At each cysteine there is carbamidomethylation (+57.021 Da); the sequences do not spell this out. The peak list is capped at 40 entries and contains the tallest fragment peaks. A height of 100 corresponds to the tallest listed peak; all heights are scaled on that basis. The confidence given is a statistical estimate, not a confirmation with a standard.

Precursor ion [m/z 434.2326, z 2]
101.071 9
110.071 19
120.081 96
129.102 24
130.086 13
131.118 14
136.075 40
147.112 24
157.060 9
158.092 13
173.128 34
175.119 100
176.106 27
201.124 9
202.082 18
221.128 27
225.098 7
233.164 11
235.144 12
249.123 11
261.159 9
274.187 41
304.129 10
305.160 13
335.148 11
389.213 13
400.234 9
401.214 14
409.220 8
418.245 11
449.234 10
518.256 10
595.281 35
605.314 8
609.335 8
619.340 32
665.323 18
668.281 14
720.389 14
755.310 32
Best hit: FTGLTNSK [99%]
Elemental formula: C38H62N10O13
Precursor mass error: +1.0 ppm
Explained intensity: 32%
Cleavages seen: 4 of 7
Observed mass: 866.451 Da
Order not fixed by the main ion series: G3-L4, T5-S7
Peak labels:
ion	m/z
immonium F	120.081
y1-H2O+	129.102
y1-NH3+	130.086
y1+	147.112
a2+	221.128
b2+	249.123
b4-H2O+	401.214
y4+	449.234
y6+	619.340
y7+	720.389

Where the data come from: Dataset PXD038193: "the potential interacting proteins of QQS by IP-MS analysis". Organism of origin: Arabidopsis thaliana. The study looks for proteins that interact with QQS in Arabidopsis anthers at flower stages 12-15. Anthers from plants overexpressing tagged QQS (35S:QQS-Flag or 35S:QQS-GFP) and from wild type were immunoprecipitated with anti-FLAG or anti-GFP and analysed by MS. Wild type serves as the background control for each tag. The sample: material: anthers; time: flower stage 12-15; genotype: QQS overexpression (35S:QQS-GFP); extract: anti-GFP immunoprecipitation. The digest was prepared with trypsin. Recorded with HCD fragmentation (instrument: LTQ).